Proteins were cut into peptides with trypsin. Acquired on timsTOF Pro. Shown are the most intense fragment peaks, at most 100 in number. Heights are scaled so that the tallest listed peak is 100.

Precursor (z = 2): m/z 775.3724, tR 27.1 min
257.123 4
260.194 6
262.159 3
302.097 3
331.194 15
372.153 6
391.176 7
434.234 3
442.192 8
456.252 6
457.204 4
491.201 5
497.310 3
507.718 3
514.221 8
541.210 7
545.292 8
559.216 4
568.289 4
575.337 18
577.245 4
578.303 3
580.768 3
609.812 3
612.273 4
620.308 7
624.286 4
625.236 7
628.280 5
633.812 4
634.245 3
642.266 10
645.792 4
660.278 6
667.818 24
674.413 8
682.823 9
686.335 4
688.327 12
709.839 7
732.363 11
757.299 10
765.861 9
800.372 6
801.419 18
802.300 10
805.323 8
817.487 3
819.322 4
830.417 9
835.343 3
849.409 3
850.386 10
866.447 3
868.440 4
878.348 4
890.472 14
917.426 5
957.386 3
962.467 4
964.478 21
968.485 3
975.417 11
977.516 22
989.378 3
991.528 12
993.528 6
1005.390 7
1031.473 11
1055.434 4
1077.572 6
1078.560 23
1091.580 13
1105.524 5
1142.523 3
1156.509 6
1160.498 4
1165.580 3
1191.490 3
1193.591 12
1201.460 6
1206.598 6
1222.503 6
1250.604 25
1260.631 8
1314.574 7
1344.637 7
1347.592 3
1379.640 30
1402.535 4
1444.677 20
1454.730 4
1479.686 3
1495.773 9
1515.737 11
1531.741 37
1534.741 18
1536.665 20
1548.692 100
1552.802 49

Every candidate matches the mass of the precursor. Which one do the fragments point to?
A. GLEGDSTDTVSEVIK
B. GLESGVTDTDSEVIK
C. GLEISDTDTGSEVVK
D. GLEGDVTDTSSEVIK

Option A, GLEGDSTDTVSEVIK. The b and y ion matches total 12 for A, 6 for B, 2 for C and 8 for D.

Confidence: very strong, 99%
Fragment assignments:
260.19,y2
575.34,y5
642.27,b7-H2O
660.28,b7
674.41,y6
757.30,b8-H2O
890.47,y8
975.42,b10
991.53,y9
1078.56,y10
1191.49,b12
1193.59,y11
1250.60,y12
1379.64,y13